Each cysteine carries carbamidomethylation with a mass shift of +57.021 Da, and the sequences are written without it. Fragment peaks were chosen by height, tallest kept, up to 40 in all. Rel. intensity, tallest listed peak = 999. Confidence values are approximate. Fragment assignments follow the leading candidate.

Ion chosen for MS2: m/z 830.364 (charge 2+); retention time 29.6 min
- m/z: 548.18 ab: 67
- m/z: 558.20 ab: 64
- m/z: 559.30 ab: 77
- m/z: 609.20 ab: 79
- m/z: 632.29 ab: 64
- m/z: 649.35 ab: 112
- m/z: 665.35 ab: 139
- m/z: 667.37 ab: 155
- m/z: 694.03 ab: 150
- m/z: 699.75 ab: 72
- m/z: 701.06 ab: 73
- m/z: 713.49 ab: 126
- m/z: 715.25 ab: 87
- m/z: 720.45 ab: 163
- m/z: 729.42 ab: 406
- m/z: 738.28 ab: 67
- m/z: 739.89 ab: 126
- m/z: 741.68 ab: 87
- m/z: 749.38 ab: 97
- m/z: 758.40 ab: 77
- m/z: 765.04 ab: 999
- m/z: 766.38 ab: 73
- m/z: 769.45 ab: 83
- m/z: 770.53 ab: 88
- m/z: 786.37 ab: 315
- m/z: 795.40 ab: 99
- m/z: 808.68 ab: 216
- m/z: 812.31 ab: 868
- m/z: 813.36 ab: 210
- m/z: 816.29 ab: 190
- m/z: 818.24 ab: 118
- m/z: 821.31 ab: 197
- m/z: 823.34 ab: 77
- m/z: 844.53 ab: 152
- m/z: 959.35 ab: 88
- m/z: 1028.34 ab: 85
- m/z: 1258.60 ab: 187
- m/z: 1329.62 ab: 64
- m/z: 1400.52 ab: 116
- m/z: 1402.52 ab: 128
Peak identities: y6 (632.29), y8 (844.53), y9 (959.35), y13 (1402.52), b6 (701.06), b7 (816.29), b9 (1028.34), b11 (1258.60), b12 2+ (694.03), b13 2+ (729.42), b14 2+ (765.04), a5 (558.20), precursor-H2O 2+ (821.31)
Proposed peptide: KEPACDDPDTEQAAL, near certain, 99%
Explained intensity: 42%; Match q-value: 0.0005; Source protein: Alpha-2-HS-glycoprotein (AHSG, P12763); Position in protein: 28-42; Organism: Bos taurus; Residues whose order the peaks leave open: K1-E2, P3-D6, P8-D9, T10-E11

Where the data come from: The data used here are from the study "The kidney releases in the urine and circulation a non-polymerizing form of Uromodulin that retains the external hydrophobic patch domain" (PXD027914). Sample: Homo sapiens. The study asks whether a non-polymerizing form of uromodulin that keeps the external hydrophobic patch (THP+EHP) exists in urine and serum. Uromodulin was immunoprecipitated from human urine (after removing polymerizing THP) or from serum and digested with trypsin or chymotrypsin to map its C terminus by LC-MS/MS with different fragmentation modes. Conditions of this sample: method: Orbitrap Fusion Lumos, chymotrypsin digest, CID. Digestion enzyme: chymotrypsin. Frag. method: CID. Fragment m/z values are accurate only to about 0.5.